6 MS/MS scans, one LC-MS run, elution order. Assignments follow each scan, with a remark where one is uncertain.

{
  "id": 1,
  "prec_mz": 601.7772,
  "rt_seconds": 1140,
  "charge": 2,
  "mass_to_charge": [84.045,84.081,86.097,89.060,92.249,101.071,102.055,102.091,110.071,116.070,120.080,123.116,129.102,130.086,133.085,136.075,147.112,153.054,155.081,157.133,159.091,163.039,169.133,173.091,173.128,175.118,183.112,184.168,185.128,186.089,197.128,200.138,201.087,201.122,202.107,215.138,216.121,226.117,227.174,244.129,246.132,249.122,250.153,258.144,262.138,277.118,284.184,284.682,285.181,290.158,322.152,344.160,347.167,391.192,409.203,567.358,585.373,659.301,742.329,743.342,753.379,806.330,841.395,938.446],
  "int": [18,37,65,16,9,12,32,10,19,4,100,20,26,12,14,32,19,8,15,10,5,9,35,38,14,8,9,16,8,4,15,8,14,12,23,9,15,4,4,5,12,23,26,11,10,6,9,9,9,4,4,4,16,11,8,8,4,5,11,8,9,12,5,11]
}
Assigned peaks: y1 +K = 147.112, y2 +D = 262.138, y3 +F = 409.203, y5 +SY = 659.301, y6 +M[Oxidation] = 806.330, b2 +AE = 201.087, y1-18 = 129.102, y1-17 = 130.086, y2-18 = 244.129, y3-18 = 391.192, a2 = 173.091, int PVM[Oxidation] = 344.160, imm. E-18 = 84.045, imm. K-17 = 84.081, imm. E = 102.055, imm. F = 120.080, imm. Y = 136.075
Sequences that fit:
1. AEPVM[Oxidation]SYFDK 0.80
Precursor neutral mass: 1201.540 Da

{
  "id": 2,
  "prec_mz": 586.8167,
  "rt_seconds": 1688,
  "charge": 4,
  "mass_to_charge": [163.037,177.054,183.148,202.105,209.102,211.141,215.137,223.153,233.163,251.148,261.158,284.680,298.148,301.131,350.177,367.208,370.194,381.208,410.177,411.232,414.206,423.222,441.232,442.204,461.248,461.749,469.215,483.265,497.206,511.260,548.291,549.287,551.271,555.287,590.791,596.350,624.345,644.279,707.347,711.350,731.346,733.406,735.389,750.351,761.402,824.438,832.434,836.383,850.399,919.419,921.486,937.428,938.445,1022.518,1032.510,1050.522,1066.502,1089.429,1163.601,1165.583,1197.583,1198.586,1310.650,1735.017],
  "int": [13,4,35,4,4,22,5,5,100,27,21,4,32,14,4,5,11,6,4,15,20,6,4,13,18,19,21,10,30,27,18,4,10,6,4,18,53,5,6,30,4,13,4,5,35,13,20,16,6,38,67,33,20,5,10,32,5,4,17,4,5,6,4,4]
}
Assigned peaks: y3 +HAA = 298.148, y4 +L = 411.232, y5 +H = 548.291, y6 +Y = 711.350, y7 +L = 824.438, y8 +P = 921.486, y8^2 = 461.248, b2 +LF = 261.158, b11 = 1197.583, b12 +L = 1310.650, a2 = 233.163, int TGNH = 410.177, int PIET = 441.232, int PLYH = 511.260, int YHLH = 551.271, int PLYHL = 624.345, int PLYHLH = 761.402, y8^2 M+1 = 461.749, b11 M+1 = 1198.586
Sequences that fit:
1. LFSTGNHPIETLLPLYHLHAA 0.90
Mods: none; Precursor neutral mass: 2343.238 Da

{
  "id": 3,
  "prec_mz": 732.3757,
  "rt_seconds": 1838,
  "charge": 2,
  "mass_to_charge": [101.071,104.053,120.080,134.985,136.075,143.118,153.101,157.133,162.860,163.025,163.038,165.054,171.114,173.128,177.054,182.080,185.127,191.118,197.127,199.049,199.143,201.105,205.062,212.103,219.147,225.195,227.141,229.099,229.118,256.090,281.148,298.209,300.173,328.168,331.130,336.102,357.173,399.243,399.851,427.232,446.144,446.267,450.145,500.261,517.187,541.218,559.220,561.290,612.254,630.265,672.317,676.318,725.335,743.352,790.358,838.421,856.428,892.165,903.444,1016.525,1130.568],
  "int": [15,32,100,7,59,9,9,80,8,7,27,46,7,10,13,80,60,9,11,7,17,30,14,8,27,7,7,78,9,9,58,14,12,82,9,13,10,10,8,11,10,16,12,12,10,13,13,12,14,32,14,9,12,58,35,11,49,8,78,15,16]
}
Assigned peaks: y1 +Y = 182.080, y2 +V = 281.148, b2 +AI = 185.127, b3 +I = 298.209, b8 = 743.352, b9 +L = 856.428, b8-18 = 725.335, b9-18 = 838.421, a2 = 157.133, int PMV = 328.168, int ADGL = 357.173, int PMVV = 427.232, imm. M = 104.053, imm. Y = 136.075
Sequences that fit:
1. AIIDSADGLPMVVY 0.90
Mods: none; Precursor neutral mass: 1462.737 Da

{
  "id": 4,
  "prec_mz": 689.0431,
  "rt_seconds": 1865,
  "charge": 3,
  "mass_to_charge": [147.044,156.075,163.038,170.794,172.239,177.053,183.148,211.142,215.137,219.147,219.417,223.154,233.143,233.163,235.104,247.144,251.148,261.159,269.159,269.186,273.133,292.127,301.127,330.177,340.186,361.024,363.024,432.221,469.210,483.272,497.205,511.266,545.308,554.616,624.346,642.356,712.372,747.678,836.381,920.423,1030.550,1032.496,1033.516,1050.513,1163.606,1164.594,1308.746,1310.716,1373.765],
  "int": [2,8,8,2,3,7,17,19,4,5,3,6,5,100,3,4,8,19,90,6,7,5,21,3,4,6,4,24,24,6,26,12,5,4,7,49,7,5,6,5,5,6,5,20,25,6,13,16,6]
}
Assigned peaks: y2 +HL = 269.159, y3 +Y = 432.221, y4 +L = 545.308, y5 +P = 642.356, y11 = 1308.746, b2 +LF = 261.159, b13^2 = 712.372, y2-18 = 251.148, b3-18 = 330.177, a2 = 233.163, int PI-28 = 183.148, int PI = 211.142, int TL = 215.137, int YH-28 = 273.133, int YH = 301.127, int PIE = 340.186, int PLYH = 511.266
Sequences that fit:
1. LFSTGNHPIETLLPLYHL 0.90
Mods: none; Precursor neutral mass: 2064.107 Da

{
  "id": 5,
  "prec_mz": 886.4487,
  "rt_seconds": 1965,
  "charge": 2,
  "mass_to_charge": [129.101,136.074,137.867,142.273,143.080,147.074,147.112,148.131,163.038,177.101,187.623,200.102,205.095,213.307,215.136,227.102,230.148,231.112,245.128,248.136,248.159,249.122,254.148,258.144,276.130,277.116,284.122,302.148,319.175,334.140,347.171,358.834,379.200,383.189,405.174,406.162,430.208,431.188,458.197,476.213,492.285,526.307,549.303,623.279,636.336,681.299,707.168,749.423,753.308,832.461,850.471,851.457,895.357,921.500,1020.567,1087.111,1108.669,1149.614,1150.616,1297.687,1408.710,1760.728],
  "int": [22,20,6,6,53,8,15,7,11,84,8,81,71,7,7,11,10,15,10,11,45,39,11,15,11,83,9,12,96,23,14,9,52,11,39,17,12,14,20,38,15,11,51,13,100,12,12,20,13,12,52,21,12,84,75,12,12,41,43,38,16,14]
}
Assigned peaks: y1 +K = 147.112, y2 +T = 248.159, y3 +M = 379.200, y4 +L = 492.285, y5 +G = 549.303, y6 +S = 636.336, y7 +I = 749.423, y8 +T = 850.471, y9 +A = 921.500, y10 +V = 1020.567, y11 +E = 1149.614, b2 +AA = 143.080, b3 +G = 200.102, b4 +F = 347.171, b5 +E = 476.213, b6 +F = 623.279, y1-18 = 129.101, y2-18 = 230.148, y8-18 = 832.461, y13-17 = 1408.710, b5-18 = 458.197, a4 = 319.175, int GF-28 = 177.101, int GF = 205.095, int TI = 215.136, int FE-28 = 249.122, int ISG = 258.144, int FE = 277.116, int GFE = 334.140, int AGFE = 405.174, int EFE = 406.162, y11 M+1 = 1150.616
Sequences that fit:
1. AAGFEFEVATISGLMTK 0.99
Mods: none; Precursor neutral mass: 1770.883 Da

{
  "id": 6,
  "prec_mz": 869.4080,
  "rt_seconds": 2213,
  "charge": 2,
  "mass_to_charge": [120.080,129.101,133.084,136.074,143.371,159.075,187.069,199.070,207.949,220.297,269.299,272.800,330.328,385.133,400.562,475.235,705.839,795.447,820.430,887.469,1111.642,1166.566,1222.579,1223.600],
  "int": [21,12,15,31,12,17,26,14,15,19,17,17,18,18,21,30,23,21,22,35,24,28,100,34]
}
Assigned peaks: y4 = 475.235, y8 = 887.469, y11 +GYD = 1222.579, b2 +DA = 187.069, b4-18 = 385.133, a2 = 159.075, imm. Y = 136.074
Sequences that fit:
1. DASELGYDGIEIWGGR 0.90
Mods: none; Precursor neutral mass: 1736.801 Da

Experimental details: Three runs acquired in data-dependent mode are present. The peptides result from digestion with trypsin. Fragmentation used: HCD.